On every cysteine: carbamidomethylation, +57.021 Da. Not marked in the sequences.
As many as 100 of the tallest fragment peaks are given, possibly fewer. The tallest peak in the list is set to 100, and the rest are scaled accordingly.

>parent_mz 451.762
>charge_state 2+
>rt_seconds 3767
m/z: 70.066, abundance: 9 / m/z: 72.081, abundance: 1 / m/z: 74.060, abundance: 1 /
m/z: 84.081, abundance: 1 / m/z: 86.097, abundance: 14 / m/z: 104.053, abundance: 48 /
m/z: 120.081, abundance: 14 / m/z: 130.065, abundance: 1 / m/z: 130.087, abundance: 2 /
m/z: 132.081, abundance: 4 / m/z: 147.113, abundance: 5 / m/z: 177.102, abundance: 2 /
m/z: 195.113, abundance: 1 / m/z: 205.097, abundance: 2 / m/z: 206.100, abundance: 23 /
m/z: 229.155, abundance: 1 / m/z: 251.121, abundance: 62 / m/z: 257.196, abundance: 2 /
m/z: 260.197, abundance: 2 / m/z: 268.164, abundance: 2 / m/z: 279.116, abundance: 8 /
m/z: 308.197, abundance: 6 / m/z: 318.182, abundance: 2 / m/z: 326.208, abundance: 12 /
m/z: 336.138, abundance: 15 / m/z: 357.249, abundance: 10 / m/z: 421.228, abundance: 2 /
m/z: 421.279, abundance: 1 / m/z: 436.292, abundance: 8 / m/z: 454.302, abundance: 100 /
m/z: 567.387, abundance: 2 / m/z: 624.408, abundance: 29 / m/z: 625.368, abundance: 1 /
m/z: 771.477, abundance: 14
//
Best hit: MFGLPPLK
Reliability: 99%
Alternatives: none close
Mods: none
Formula: C44H71N9O9S
Theoretical neutral mass: 901.5095 Da
Matched intensity: 88%
Source protein: CAP-Gly domain-containing protein (SMACR_04634, A0A8S8ZZ14)
Protein positions: 515-522
Observed mass: 901.509 Da
Fragment annotation: y_4 (454.302) | a_2 (251.121) | immonium M (104.053) | y_6 (624.408) | b_3 (336.138) | y_7 (771.477) | immonium F (120.081) | immonium L/I (86.097) | y_3 (357.249) | immonium P (70.066) | b_2 (279.116) | y_4-18 (436.292) | internal LPP (308.197) | y_1 (147.113) | internal FGL (318.182) | internal GLP (268.164) | y_5 (567.387) | internal FG-28 (177.102) | y_1-17 (130.087) | y_2 (260.197) | internal FG (205.097) | internal LPPL (421.279) | immonium K-17 (84.081) | internal PP (195.113)

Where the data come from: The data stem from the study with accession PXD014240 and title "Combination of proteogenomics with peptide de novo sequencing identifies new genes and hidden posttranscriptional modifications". Species sampled: Sordaria macrospora. Digestion of the proteins employed trypsin.